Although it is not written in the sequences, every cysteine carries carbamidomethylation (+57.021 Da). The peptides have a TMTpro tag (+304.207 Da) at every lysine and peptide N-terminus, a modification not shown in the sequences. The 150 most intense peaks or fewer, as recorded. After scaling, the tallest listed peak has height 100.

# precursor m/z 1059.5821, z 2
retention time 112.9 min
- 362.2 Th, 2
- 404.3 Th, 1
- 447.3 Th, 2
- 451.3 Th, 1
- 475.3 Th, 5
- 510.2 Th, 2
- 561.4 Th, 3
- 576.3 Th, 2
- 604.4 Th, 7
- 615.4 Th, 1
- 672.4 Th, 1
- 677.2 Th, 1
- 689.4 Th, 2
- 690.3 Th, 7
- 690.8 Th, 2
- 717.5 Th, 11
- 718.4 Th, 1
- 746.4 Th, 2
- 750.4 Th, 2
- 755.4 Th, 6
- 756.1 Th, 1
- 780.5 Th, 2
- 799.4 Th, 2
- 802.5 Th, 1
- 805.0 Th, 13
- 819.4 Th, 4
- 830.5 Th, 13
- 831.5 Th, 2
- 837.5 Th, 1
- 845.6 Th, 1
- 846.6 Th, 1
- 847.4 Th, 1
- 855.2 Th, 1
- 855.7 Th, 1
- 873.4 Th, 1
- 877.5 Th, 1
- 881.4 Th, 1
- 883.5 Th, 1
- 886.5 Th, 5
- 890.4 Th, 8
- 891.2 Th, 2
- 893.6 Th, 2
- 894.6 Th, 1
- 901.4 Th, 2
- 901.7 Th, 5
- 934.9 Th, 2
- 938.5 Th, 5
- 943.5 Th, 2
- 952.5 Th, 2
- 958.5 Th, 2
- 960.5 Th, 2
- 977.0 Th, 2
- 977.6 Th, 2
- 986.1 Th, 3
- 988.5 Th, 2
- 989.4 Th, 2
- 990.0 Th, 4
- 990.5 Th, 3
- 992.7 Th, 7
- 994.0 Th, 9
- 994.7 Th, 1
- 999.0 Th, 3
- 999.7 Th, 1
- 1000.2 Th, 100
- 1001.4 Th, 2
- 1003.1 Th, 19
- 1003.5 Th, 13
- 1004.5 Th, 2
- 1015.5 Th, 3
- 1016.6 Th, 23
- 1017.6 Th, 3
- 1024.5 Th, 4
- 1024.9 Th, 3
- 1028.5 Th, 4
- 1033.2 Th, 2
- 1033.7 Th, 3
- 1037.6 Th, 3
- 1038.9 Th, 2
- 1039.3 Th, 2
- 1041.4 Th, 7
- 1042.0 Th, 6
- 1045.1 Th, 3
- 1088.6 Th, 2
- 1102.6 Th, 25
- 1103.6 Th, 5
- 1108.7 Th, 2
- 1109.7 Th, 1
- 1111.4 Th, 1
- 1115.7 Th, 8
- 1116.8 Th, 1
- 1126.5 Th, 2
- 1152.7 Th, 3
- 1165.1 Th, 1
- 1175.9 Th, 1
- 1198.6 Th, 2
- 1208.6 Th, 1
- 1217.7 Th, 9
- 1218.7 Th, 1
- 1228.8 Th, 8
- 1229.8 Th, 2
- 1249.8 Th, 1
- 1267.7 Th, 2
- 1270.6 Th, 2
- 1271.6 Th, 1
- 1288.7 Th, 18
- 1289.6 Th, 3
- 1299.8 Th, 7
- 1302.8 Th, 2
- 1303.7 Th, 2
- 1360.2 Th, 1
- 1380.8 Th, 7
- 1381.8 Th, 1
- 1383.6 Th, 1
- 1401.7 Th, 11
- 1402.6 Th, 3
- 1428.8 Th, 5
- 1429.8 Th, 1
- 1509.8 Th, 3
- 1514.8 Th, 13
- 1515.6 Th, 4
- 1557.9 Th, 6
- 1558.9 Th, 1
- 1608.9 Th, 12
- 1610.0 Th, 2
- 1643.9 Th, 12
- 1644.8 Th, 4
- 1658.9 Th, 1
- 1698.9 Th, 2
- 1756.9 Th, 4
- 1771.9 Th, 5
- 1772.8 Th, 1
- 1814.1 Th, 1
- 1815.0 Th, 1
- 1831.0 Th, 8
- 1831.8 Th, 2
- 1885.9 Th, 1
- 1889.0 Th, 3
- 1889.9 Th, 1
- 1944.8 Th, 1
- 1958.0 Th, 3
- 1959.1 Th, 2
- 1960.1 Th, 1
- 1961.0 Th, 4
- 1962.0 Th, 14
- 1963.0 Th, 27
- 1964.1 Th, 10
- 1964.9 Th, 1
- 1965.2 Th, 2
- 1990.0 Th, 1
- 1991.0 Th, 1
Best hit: GIELLADVLAEETGDRL
How sure: 99%
Also possible: none in contention
PTMs: only the fixed ones | Theoretical neutral mass: 2117.1541 Da | Precursor mass error: -2.1 ppm | Matched intensity: 40% | Backbone bonds with an ion: 14 of 16 | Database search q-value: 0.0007 | Protein: Transcriptional regulator, TetR family (KY5_3891c, A0A291QB22) | Position in protein: 133-149 | Measured neutral mass: 2117.150 Da | Residues the ladder does not order: T13-D15
Ions assigned: 561.4 is y5 | 690.3 is y6 | 819.4 is y7 | 890.4 is y8 | 1003.5 is y9 | 1102.6 is y10 | 1217.7 is y11 | 1288.7 is y12 | 1401.7 is y13 | 1514.8 is y14 | 1643.9 is y15 | 1756.9 is y16 | 362.2 is b1 | 475.3 is b2 | 604.4 is b3 | 717.5 is b4 | 830.5 is b5 | 901.7 is b6 | 1016.6 is b7 | 1115.7 is b8 | 1228.8 is b9 | 1299.8 is b10 | 1428.8 is b11 | 1557.9 is b12 | 1831.0 is b15 | 994.0 is b16^2 | 718.4 is b4+i | 831.5 is b5+i | 1004.5 is y9+i | 1017.6 is b7+i | 1103.6 is y10+i | 1116.8 is b8+i | 1218.7 is y11+i | 1229.8 is b9+i | 1289.6 is y12+i | 1402.6 is y13+i | 1429.8 is b11+i | 1515.6 is y14+i | 1558.9 is b12+i | 1644.8 is y15+i

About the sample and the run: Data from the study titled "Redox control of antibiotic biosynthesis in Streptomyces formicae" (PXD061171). Derived from Streptomyces formicae. Conditions of this sample: material: whole-cell biomass; medium: SFM agar; time: 5 days growth. Proteins were subjected to digestion with trypsin. The measurements used Orbitrap Eclipse as the mass spectrometer and CID for fragmentation. Fragment tolerance: 0.5 m/z.